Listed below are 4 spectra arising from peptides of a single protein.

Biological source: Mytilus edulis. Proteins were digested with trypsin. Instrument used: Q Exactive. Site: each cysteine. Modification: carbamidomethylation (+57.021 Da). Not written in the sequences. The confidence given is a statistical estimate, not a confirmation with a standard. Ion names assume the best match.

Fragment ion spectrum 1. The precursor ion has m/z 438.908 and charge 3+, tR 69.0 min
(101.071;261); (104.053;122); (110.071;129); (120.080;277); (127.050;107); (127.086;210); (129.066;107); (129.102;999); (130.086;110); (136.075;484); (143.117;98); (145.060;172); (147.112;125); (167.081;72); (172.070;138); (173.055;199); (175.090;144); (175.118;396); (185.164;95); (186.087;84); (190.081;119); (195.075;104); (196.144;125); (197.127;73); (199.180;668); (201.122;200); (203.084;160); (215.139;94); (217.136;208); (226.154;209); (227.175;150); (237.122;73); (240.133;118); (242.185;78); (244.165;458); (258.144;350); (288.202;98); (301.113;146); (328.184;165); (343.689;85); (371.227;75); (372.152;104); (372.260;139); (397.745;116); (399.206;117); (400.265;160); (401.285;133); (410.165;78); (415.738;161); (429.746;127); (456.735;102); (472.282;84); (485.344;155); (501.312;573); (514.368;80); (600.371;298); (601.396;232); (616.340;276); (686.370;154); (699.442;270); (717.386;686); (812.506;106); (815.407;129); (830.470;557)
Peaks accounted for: 147.112 -> y1, 244.165 -> y2, 372.260 -> y3, 485.344 -> y4, 600.371 -> y5, 699.442 -> y6, 472.282 -> y8 2+, 173.055 -> b2, 301.113 -> b3, 372.152 -> b4, 129.102 -> y1-H2O, 130.086 -> y1-NH3, 226.154 -> y2-H2O, 145.060 -> a2, 101.071 -> Imm-Q, 104.053 -> Imm-M
Shortlist:
1. DGQAMIVDIKPK [confident]

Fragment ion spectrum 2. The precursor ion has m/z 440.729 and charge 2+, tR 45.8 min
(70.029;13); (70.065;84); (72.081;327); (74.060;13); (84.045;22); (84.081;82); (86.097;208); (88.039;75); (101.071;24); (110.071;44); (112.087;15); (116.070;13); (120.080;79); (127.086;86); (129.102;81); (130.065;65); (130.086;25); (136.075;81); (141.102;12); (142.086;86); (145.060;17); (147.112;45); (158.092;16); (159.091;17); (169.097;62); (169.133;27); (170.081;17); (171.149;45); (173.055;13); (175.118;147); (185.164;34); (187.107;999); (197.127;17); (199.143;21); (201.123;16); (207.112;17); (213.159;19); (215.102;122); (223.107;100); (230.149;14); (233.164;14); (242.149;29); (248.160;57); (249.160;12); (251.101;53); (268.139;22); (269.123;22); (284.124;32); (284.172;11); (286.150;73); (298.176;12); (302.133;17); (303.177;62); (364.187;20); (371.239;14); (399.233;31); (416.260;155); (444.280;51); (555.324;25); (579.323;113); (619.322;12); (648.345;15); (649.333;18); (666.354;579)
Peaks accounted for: 175.118 -> y1, 303.177 -> y2, 416.260 -> y3, 579.323 -> y4, 666.354 -> y5, 215.102 -> b2, 302.133 -> b3, 158.092 -> y1-NH3, 286.150 -> y2-NH3, 399.233 -> y3-NH3, 648.345 -> y5-H2O, 649.333 -> y5-NH3, 284.124 -> b3-H2O, 88.039 -> a1, 187.107 -> a2, 223.107 -> int(SY-CO), 242.149 -> int(IQ), 251.101 -> int(SY), 364.187 -> int(SYI), 72.081 -> Imm-V, 84.045 -> Imm-Q-NH3, 86.097 -> Imm-L/I, 101.071 -> Imm-Q, 112.087 -> Imm-R-NH3, 136.075 -> Imm-Y
Shortlist:
1. DVSYIQR [confident]

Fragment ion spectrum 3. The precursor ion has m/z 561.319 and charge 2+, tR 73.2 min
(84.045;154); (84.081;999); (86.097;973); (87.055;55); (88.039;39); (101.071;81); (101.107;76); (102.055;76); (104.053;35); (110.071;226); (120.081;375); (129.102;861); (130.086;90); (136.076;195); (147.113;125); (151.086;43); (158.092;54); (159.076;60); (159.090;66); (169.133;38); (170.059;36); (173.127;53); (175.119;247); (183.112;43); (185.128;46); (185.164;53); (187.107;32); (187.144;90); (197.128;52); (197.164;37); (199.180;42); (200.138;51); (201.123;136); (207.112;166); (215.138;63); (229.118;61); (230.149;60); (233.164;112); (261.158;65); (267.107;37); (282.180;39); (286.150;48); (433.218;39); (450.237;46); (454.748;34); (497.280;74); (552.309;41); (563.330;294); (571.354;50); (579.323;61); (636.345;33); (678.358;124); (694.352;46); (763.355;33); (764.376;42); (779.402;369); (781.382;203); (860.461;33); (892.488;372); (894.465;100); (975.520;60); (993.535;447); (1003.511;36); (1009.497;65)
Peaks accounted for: 175.119 -> y1, 563.330 -> y4, 678.358 -> y5, 779.402 -> y6, 892.488 -> y7, 993.535 -> y8, 230.149 -> b2, 158.092 -> y1-NH3, 286.150 -> y2-NH3, 433.218 -> y3-NH3, 975.520 -> y8-H2O, 101.107 -> a1, 552.309 -> prec-H2O 2+, 187.144 -> int(TI-CO), 197.128 -> int(TI-H2O), 215.138 -> int(TI), 233.164 -> int(IF-CO), 261.158 -> int(IF), 84.045 -> Imm-Q-NH3, 84.081 -> Imm-K-NH3, 86.097 -> Imm-L/I, 88.039 -> Imm-D, 101.071 -> Imm-Q, 120.081 -> Imm-F
Shortlist:
1. KTITDIFQR [confident]
Looks chimeric with: LDISDEFKR, 2+, precursor 561.79. Ions: 229.118 -> b2, 579.323 -> y4, 694.352 -> y5, 781.382 -> y6, 894.465 -> y7, 1009.497 -> y8

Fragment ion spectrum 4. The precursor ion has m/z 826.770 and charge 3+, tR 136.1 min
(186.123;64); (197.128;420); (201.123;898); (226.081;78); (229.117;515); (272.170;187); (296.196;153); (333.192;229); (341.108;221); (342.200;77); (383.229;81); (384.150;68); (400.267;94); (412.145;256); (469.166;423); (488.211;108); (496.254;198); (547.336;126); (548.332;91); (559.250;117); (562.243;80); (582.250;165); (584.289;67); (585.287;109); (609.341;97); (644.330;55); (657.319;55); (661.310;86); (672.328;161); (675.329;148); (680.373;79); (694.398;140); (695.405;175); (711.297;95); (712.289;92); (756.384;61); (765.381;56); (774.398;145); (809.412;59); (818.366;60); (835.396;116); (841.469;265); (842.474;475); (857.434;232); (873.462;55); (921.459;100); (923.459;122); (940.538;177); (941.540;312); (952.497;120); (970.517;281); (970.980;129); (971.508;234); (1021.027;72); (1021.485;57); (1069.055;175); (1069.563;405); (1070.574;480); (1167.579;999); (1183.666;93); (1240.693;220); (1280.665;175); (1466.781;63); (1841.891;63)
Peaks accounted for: 333.192 -> y2, 496.254 -> y3, 609.341 -> y4, 680.373 -> y5, 809.412 -> y6, 923.459 -> y7, 1167.579 -> y9, 584.289 -> y9 2+, 1280.665 -> y10, 1841.891 -> y16, 921.459 -> y16 2+, 970.980 -> y17 2+, 1069.055 -> y19 2+, 229.117 -> b2, 342.200 -> b3, 201.123 -> a2, 296.196 -> int(PVV), 383.229 -> int(PVVS), 488.211 -> int(PFNE), 559.250 -> int(PFNEA), 585.287 -> int(PVVSSD), 672.328 -> int(PFNEAL), 1069.563 -> y19 2+ iso1
Shortlist:
1. DLLPVVSSDSGKIPFNEALYWK [confident]

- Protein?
  HLCS (MEDL_61781, A0A8S3V5V8).

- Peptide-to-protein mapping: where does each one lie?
  KTITDIFQR (27-35), DVSYIQR (56-62), DGQAMIVDIKPK (394-405), DLLPVVSSDSGKIPFNEALYWK (481-502).

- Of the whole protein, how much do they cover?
  50 out of 668 residues (7%).